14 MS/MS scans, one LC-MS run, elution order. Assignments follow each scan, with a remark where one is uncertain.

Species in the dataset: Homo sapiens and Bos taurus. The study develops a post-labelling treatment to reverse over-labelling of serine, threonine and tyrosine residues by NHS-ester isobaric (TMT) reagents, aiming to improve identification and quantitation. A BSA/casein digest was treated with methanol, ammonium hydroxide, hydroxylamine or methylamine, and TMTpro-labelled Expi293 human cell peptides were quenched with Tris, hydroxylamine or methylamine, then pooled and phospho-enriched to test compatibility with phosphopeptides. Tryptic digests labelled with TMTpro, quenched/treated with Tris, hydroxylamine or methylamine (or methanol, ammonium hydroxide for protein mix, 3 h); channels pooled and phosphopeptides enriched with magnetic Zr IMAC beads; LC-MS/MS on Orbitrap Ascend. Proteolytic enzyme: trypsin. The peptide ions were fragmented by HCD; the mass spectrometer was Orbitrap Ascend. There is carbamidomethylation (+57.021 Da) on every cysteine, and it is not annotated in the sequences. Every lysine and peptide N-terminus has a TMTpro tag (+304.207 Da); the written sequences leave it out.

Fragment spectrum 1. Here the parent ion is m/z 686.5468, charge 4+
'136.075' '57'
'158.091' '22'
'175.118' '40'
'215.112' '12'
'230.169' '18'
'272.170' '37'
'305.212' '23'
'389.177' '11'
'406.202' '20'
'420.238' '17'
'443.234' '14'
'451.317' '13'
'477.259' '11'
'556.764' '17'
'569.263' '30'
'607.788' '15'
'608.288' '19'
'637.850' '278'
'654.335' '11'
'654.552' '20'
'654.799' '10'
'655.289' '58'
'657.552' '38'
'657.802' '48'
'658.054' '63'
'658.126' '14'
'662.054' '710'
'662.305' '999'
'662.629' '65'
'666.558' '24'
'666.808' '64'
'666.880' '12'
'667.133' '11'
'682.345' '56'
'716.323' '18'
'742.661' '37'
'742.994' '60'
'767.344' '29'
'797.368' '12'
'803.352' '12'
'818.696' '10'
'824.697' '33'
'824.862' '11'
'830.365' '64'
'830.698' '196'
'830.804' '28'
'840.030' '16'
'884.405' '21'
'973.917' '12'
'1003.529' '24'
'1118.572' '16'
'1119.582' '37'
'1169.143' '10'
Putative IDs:
1) DGYGGSRDSYS(ph)SSRSDLYSSGR 50%
2) DGYGGSRDS(ph)YSSSRSDLYSSGR 45%
The doubt is over which residue is modified.
Annotation (first sequence):
175.118 y1
406.202 y4
569.263 y5
682.345 y6
797.368 y7
884.405 y8
607.788 y11++
420.238 b1
477.259 b2
556.764 b8++
158.091 y1-NH3
215.112 y2-NH3
389.177 y4-NH3
767.344 y14-H3PO4++
824.862 y15-H3PO4++
716.323 b11-H3PO4++
803.352 b13-H3PO4++
662.054 prec-H3PO4++++
136.075 Y immonium
305.212 whole tag
608.288 y11++ 13C
662.305 prec-H3PO4++++ 13C

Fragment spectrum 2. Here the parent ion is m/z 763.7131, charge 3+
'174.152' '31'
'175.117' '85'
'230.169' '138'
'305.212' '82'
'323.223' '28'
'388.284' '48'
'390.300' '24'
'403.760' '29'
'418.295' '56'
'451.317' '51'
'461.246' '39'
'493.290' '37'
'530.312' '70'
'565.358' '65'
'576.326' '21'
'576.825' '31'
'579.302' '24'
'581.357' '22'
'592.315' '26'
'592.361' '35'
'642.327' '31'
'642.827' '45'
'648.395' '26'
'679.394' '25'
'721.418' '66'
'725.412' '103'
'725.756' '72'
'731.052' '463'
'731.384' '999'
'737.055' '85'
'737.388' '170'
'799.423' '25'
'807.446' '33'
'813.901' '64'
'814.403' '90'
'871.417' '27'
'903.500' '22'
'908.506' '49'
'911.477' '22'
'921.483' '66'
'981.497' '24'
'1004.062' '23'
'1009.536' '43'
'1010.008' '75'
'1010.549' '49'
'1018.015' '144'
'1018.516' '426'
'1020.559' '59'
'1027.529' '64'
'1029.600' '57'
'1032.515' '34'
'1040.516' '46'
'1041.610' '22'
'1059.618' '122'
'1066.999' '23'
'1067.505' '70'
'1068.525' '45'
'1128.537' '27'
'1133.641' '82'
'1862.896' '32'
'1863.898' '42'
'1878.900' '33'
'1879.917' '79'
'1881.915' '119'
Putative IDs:
1) LYNSEESRPYT(ph)NK 98%
Annotation:
451.317 y1
565.358 y2
418.295 b1
581.357 b2
911.477 b5
1040.516 b6
642.327 b8++
648.395 y3-H3PO4
908.506 y5-H3PO4
576.326 y7-H3PO4++
813.901 b11-H3PO4++
390.300 a1
731.052 prec-H3PO4+++
305.212 whole tag
642.827 b8++ 13C
731.384 prec-H3PO4+++ 13C
814.403 b11-H3PO4++ 13C

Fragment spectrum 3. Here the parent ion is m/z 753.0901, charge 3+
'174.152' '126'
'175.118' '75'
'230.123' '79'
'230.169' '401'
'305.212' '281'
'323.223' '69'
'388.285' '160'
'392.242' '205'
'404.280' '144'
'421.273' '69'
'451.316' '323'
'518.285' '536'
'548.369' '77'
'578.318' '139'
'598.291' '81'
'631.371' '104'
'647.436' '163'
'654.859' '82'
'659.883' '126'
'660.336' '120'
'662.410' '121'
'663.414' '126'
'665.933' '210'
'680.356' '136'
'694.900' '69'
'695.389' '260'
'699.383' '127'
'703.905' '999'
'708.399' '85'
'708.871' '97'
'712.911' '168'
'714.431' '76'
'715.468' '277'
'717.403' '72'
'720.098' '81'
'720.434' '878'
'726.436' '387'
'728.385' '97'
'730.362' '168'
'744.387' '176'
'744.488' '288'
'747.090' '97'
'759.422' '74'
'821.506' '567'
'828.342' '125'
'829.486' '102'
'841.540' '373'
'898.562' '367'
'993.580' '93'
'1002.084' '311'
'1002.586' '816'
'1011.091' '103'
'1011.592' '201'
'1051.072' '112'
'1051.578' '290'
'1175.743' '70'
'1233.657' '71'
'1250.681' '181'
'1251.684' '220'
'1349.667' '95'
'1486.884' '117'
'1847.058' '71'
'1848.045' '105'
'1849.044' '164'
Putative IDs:
1) SGS(ph)PDVKGPPPVK 99%
Annotation:
451.316 y1
647.436 y3
744.488 y4
841.540 y5
421.273 y5++
898.562 y6
665.933 y7++
715.468 y8++
821.506 y10++
392.242 b1
828.342 b5
680.356 b7++
708.871 b8++
518.285 b3-H3PO4
730.362 b5-H3PO4
631.371 b7-H3PO4++
659.883 b8-H3PO4++
708.399 b9-H3PO4++
720.434 prec-H3PO4+++
747.090 prec-H2O+++
305.212 whole tag

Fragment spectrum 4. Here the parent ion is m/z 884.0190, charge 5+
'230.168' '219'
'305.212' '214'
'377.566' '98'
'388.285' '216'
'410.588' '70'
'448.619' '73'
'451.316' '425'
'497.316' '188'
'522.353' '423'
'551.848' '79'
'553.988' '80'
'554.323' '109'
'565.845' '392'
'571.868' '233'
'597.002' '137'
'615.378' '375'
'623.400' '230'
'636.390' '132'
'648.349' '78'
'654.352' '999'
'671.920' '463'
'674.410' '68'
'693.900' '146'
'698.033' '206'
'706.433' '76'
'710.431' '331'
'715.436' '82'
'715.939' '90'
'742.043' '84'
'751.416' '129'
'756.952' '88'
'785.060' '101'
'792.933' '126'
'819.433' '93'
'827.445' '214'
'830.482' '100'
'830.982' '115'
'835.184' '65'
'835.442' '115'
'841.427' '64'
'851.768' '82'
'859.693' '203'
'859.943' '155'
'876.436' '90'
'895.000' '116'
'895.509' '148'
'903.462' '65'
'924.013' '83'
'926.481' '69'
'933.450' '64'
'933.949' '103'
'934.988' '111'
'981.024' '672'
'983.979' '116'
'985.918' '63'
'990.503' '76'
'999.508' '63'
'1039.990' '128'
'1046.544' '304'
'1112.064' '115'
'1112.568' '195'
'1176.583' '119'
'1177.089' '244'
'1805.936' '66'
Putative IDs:
1) KQQHVISTEEGDMMETNS(ph)T(ph)DDEKSTAK 98%
Annotation:
451.316 y1
522.353 y2
623.400 y3
710.431 y4
571.868 y5++
636.390 y6++
693.900 y7++
751.416 y8++
497.316 b3++
565.845 b4++
377.566 b4+++
615.378 b5++
410.588 b5+++
671.920 b6++
715.436 b7++
830.482 b9++
553.988 b9+++
895.000 b10++
597.002 b10+++
981.024 b12++
654.352 b12+++
1046.544 b13++
698.033 b13+++
1112.064 b14++
1176.583 b15++
792.933 y9-H3PO4++
876.436 y10-H3PO4++
933.450 y11-H3PO4++
983.979 y12-H3PO4++
706.433 b7-H2O++
756.952 b8-H2O++
305.212 whole tag
554.323 b9+++ 13C
715.939 b7++ 13C
830.982 b9++ 13C
895.509 b10++ 13C
933.949 y11-H3PO4++ 13C
1112.568 b14++ 13C
1177.089 b15++ 13C

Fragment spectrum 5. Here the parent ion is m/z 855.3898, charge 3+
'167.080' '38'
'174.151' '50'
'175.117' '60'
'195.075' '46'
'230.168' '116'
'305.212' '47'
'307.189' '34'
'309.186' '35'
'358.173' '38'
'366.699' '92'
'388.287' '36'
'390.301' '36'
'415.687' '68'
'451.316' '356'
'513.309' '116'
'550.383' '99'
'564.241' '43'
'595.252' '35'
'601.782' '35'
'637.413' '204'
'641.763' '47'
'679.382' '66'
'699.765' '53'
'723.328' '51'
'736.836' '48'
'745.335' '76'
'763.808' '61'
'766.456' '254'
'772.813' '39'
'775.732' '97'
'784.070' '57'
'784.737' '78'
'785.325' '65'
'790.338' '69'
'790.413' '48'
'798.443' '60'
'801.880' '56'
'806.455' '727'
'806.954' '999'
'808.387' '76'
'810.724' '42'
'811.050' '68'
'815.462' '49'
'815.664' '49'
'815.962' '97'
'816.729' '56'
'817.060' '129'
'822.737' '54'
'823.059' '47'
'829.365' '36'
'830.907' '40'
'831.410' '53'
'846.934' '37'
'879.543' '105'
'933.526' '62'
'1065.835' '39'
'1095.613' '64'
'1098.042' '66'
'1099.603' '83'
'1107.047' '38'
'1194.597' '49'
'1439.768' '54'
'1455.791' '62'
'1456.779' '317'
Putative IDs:
1) RSS(ph)DTS(ph)GNEASEIESVK 35%
2) RS(ph)SDTS(ph)GNEASEIESVK 30%
3) RSS(ph)DT(ph)SGNEASEIESVK 10%
4) RS(ph)SDT(ph)SGNEASEIESVK 10%
The doubt is over which residue is modified.
Annotation (first sequence):
451.316 y1
550.383 y2
637.413 y3
766.456 y4
879.543 y5
1095.613 y7
358.173 b3++
415.687 b4++
699.765 b9++
309.186 b3-H3PO4++
366.699 b4-H3PO4++
822.737 prec-H3PO4+++
305.212 whole tag

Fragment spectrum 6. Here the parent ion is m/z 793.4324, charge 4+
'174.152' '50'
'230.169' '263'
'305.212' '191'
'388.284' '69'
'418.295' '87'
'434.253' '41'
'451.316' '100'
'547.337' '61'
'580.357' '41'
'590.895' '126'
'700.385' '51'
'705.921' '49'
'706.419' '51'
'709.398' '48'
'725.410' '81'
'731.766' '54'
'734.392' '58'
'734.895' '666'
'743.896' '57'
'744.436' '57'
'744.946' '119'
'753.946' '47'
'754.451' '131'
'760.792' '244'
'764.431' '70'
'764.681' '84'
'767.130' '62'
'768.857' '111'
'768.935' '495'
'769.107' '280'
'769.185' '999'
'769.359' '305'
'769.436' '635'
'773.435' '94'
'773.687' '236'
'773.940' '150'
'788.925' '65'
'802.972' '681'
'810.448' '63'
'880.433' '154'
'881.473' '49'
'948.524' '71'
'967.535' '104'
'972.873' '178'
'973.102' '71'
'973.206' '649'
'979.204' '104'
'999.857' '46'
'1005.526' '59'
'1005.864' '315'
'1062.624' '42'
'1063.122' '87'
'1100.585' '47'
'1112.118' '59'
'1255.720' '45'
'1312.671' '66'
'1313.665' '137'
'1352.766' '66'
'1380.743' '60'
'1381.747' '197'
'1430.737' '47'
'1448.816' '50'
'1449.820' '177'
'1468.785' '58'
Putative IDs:
1) LSMEDSKS(ph)PPPKATEEK 98%
Annotation:
451.316 y1
580.357 y2
709.398 y3
810.448 y4
705.921 y7++
754.451 y8++
802.972 y9++
764.431 y12+++
418.295 b1
880.433 b5
700.385 b7++
1381.747 b7-H2O
1468.785 b8-H3PO4
734.895 b8-H3PO4++
768.935 prec-H3PO4++++
788.925 prec-H2O++++
305.212 whole tag
706.419 y7++ 13C
769.185 prec-H3PO4++++ 13C
769.436 prec-H3PO4++++ 13C2

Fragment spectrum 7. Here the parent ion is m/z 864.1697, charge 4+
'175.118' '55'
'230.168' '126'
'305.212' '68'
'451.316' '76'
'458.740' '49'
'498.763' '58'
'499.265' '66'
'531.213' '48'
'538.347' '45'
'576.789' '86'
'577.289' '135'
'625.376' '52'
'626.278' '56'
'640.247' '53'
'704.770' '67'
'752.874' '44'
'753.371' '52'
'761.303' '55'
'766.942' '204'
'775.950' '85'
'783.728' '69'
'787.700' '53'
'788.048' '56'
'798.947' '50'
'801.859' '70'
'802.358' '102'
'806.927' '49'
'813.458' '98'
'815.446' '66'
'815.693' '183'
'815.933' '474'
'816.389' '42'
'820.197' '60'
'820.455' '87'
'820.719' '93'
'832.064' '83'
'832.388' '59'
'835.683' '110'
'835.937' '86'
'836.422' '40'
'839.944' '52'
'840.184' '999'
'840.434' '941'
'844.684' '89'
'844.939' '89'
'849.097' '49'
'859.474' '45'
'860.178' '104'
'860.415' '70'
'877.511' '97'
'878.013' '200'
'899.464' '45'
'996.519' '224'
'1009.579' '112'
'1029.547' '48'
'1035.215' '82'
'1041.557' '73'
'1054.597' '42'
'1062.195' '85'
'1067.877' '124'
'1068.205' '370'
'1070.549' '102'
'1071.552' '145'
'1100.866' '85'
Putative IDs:
1) FMEQSRS(ph)PSVS(ph)PSKQPVSTSSK 55%
2) FMEQS(ph)RSPSVS(ph)PSKQPVSTSSK 15%
3) FMEQSRS(ph)PS(ph)VSPSKQPVSTSSK 10%
The doubt is over which residue is modified.
Annotation (first sequence):
451.316 y1
538.347 y2
625.376 y3
813.458 y5
1009.579 y7
877.511 y11++
576.789 b7-H3PO4++
801.859 b11-H3PO4++
305.212 whole tag
802.358 b11-H3PO4++ 13C
878.013 y11++ 13C

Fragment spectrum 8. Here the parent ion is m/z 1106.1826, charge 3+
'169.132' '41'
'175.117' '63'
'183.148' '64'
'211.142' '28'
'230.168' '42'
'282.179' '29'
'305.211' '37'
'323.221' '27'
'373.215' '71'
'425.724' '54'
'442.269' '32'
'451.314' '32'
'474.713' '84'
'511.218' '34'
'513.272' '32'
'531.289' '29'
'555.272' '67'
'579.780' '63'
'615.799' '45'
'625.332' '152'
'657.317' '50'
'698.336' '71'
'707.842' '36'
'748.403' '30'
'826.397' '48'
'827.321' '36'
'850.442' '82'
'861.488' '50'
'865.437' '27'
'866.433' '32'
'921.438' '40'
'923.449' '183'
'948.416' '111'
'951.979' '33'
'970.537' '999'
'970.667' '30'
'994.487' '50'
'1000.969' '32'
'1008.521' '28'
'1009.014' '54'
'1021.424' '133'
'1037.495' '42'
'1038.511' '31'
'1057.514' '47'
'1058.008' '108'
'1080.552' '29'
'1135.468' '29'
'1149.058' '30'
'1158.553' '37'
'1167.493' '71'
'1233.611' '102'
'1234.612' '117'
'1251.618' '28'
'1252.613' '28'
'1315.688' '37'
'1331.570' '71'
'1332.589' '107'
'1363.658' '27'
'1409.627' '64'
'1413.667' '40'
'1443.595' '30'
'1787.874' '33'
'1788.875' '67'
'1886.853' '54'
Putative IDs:
1) HGGS(ph)PQPLATTPLSQEPVNPPSEAS(ph)PTR 80%
2) HGGS(ph)PQPLATTPLSQEPVNPPS(ph)EASPTR 20%
The doubt is over which residue is modified.
Annotation (first sequence):
175.117 y1
373.215 y3
827.321 y7
1021.424 y9
511.218 y9++
1135.468 y10
1409.627 y26++
442.269 b1
948.416 b6
474.713 b6++
1158.553 b8
579.780 b8++
513.272 y5-H3PO4
826.397 y8-H3PO4
923.449 y9-H3PO4
1037.495 y10-H3PO4
1233.611 y12-H3PO4
1443.595 y13-NH3
1787.874 y17-H3PO4
625.332 b4-H3PO4
850.442 b6-H3PO4
425.724 b6-H3PO4++
1413.667 b11-H2O
282.179 internal-PLA
555.272 internal-PLSQE
305.211 whole tag
1234.612 y12-H3PO4 13C
1788.875 y17-H3PO4 13C

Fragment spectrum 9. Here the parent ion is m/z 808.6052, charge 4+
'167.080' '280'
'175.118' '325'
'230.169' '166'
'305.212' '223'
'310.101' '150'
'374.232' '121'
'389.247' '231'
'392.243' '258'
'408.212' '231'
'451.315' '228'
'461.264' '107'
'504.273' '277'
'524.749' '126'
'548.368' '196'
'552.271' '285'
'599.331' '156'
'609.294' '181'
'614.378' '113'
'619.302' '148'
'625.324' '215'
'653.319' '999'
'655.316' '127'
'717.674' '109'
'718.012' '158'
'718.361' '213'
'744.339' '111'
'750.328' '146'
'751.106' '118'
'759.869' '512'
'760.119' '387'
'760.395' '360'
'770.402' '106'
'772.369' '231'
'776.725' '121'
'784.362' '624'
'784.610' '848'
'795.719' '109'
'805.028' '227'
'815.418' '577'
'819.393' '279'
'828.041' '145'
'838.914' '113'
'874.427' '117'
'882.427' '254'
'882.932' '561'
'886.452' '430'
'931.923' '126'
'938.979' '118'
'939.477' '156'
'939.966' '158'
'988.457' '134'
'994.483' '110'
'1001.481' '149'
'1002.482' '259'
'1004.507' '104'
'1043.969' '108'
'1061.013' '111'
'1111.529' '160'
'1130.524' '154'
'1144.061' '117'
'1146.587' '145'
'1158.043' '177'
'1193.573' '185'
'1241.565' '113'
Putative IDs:
1) SCTPS(ph)PDQISHRAS(ph)LEDAPVDDLTR 85%
2) SCTPS(ph)PDQIS(ph)HRASLEDAPVDDLTR 15%
The doubt is over which residue is modified.
Annotation (first sequence):
175.118 y1
389.247 y3
504.273 y4
619.302 y5
718.361 y6
815.418 y7
408.212 y7++
886.452 y8
1001.481 y9
1130.524 y10
392.243 b1
552.271 b2
653.319 b3
838.914 y15-H3PO4++
882.427 y16-H3PO4++
938.979 y17-H3PO4++
819.393 b5-H3PO4
625.324 a3
305.212 whole tag
939.477 y17-H3PO4++ 13C

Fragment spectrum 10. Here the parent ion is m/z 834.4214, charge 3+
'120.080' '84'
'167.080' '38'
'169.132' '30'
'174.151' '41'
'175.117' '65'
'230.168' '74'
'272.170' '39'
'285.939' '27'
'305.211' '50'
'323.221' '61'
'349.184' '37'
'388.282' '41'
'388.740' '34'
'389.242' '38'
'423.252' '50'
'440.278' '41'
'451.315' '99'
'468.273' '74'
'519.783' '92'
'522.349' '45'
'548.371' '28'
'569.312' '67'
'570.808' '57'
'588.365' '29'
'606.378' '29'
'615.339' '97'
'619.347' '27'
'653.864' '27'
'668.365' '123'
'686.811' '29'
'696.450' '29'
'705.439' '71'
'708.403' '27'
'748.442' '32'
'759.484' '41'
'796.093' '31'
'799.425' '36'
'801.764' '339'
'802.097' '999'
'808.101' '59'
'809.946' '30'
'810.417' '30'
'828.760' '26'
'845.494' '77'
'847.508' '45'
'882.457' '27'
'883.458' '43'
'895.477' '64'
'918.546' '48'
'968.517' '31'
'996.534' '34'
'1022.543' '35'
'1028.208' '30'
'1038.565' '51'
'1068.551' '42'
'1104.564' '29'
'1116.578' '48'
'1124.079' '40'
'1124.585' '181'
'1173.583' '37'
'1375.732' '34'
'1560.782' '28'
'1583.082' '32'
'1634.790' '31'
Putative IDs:
1) YFPSSLS(ph)PVTPSESLPRPR 60%
2) YFPSS(ph)LSPVTPSESLPRPR 30%
The doubt is over which residue is modified.
Annotation (first sequence):
175.117 y1
272.170 y2
1038.565 y9
519.783 y9++
668.365 y12++
468.273 b1
615.339 b2
799.425 b4
708.403 y6-NH3
968.517 y18-H3PO4++
1068.551 b7-H3PO4
440.278 a1
801.764 prec-H3PO4+++
120.080 F immonium
305.211 whole tag

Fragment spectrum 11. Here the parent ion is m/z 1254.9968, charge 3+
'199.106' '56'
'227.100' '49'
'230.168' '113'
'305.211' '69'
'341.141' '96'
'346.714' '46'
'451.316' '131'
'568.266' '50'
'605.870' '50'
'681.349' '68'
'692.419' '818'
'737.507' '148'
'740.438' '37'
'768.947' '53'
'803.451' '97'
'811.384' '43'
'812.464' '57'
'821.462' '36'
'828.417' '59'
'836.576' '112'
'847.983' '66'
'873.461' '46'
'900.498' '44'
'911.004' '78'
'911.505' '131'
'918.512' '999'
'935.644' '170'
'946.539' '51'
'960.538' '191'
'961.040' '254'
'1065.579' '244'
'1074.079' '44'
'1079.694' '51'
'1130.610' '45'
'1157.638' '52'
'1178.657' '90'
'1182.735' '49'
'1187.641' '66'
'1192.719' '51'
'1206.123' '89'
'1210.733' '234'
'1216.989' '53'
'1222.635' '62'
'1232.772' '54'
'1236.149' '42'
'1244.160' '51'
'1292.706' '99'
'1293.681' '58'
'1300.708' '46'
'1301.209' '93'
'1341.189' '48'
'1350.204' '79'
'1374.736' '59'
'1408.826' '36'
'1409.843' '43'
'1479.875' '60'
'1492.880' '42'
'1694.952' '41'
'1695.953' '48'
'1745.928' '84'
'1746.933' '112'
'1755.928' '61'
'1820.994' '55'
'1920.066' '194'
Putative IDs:
1) KVVGSMPTAGSAGS(ph)VPENLNLFPEPGSK 99%
Annotation:
451.316 y1
692.419 y4
346.714 y4++
821.462 y5
918.512 y6
1065.579 y7
1178.657 y8
1292.706 y9
1745.928 y13
873.461 y13++
737.507 b1
836.576 b2
935.644 b3
1079.694 b5
1210.733 b6
605.870 b6++
1408.826 b8
1479.875 b9
740.438 b9++
768.947 b10++
812.464 b11++
1694.952 b12
847.983 b12++
803.451 y5-H2O
900.498 y6-H2O
1192.719 b6-H2O
1820.994 b14-H3PO4
911.004 b14-H3PO4++
1920.066 b15-H3PO4
960.538 b15-H3PO4++
1130.610 b18-H3PO4++
1244.160 b20-H3PO4++
1300.708 b21-H3PO4++
1341.189 b21-NH3++
1182.735 a6
199.106 internal-PT
227.100 internal-PE
341.141 internal-PEN
568.266 internal-PENLN
681.349 internal-PENLNL
305.211 whole tag
911.505 b14-H3PO4++ 13C
961.040 b15-H3PO4++ 13C
1301.209 b21-H3PO4++ 13C
1695.953 b12 13C
1746.933 y13 13C

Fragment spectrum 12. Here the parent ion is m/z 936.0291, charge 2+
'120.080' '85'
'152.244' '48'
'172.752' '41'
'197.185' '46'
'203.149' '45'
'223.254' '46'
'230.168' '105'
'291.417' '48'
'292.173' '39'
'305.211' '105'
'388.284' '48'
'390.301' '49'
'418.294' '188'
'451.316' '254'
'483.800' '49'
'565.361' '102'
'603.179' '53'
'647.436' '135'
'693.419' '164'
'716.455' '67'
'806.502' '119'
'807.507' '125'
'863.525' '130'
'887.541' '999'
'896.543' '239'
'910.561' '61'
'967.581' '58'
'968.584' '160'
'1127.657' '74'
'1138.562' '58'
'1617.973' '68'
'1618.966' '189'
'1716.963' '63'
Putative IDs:
1) LFQLGPPS(ph)PVK 99%
Annotation:
451.316 y1
647.436 y3
418.294 b1
565.361 b2
693.419 b3
806.502 b4
863.525 b5
716.455 y4-H3PO4
910.561 y6-H3PO4
967.581 y7-H3PO4
390.301 a1
120.080 F immonium
305.211 whole tag

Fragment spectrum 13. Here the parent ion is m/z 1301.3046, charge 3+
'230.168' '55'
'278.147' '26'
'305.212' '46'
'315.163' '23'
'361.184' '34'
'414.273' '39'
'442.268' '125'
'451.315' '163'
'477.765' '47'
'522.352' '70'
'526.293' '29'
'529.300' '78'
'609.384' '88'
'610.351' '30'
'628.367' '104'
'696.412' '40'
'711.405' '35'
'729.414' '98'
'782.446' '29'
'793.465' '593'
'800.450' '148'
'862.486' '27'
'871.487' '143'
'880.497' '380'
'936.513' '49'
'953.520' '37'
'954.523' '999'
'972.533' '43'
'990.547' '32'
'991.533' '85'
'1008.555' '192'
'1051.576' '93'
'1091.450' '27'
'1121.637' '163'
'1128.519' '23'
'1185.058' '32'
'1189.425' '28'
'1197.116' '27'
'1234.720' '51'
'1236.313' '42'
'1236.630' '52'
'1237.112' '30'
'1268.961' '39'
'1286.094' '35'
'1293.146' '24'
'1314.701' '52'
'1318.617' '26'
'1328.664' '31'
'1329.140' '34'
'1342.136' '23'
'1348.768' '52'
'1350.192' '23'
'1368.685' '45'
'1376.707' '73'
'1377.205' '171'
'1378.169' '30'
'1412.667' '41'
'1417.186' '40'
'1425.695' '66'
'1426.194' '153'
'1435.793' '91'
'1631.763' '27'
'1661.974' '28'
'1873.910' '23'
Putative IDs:
1) HSVTAAT(ph)PPPS(ph)PTSGESGDLLSNLLQSPSSAK 80%
2) HSVTAAT(ph)PPPSPTSGES(ph)GDLLSNLLQSPSSAK 10%
3) HSVTAAT(ph)PPPSPTS(ph)GESGDLLSNLLQSPSSAK 5%
The doubt is over which residue is modified.
Annotation (first sequence):
451.315 y1
522.352 y2
609.384 y3
696.412 y4
793.465 y5
880.497 y6
1008.555 y7
1121.637 y8
1234.720 y9
1348.768 y10
1435.793 y11
1425.695 y25++
442.268 b1
529.300 b2
628.367 b3
729.414 b4
800.450 b5
871.487 b6
862.486 y6-H2O
990.547 y7-H2O
991.533 y7-NH3
1376.707 y25-H3PO4++
1417.186 y25-NH3++
610.351 b3-H2O
711.405 b4-H2O
782.446 b5-H2O
954.523 b7-H3PO4
477.765 b7-H3PO4++
1051.576 b8-H3PO4
526.293 b8-H3PO4++
1412.667 b11-H3PO4
1128.519 b20-H3PO4++
1185.058 b21-H3PO4++
1342.136 b24-H3PO4++
414.273 a1
315.163 internal-LSN
305.212 whole tag
1377.205 y25-H3PO4++ 13C
1426.194 y25++ 13C

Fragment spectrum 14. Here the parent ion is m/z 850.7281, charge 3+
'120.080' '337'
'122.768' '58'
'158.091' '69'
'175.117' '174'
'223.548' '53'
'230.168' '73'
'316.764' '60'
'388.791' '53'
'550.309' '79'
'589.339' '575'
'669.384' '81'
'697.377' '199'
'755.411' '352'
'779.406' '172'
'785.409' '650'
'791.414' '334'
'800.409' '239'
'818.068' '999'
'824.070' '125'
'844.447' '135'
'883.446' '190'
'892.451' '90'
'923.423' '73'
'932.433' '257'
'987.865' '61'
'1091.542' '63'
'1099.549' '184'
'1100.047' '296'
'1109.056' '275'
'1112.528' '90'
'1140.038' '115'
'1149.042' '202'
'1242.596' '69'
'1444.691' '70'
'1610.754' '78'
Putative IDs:
1) GTSFFPTAGGFRS(ph)PS(ph)PGLFR 85%
Annotation:
175.117 y1
589.339 y5
550.309 b3
697.377 b4
844.447 b5
158.091 y1-NH3
755.411 y7-H3PO4
800.409 b13-H3PO4++
932.433 b15-H3PO4++
669.384 a4
818.068 prec-H3PO4+++
120.080 F immonium